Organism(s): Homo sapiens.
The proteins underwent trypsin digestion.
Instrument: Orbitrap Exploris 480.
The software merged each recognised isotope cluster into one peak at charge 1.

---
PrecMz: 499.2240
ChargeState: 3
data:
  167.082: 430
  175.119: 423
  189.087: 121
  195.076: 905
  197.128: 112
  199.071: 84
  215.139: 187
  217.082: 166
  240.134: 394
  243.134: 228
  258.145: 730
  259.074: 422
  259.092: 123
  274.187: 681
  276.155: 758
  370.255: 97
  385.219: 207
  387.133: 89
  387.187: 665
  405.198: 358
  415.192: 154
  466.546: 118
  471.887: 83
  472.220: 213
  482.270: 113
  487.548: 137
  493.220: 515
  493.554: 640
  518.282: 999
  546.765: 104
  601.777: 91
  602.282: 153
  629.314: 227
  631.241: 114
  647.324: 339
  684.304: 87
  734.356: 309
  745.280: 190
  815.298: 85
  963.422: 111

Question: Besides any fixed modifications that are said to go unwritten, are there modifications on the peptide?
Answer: Yes: oxidation on M2.

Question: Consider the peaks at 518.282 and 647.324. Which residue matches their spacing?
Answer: Difference 129.042, in line with glutamate (E) (residue mass 129.043).

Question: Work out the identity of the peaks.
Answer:
518.28: y4
276.16: y2
258.15: y2-H2O
387.19: y3-H2O
493.55: precursor-H2O 3+ M+1
493.22: precursor-H2O 3+
259.07: b2-NH3
405.20: y3
647.32: y5
734.36: y6
243.13: int EL
629.31: y5-H2O
745.28: b6-NH3
215.14: int EL-CO
217.08: int SE
259.09: int EE
189.09: int SE-CO
631.24: b5-NH3
963.42: y8
601.78: y10-H2O 2+
387.13: b3-H2O
684.30: y11 2+
199.07: int SE-H2O

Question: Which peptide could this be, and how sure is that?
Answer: QM(ox)EKDNSELEEK
ID confidence: 99%
Close rivals: none close

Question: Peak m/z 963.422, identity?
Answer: m/z 963.422 is due to y8, that is, the last 8 residues (DNSELEEK), charge 1+.

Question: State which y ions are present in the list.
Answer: y2, y3, y4, y5, y6, y8 and y11.

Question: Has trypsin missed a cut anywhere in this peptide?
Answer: 1 missed: after K4.

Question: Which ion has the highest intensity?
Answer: Identity of m/z 518.282: y4 - the last 4 residues (LEEK), charge 1+.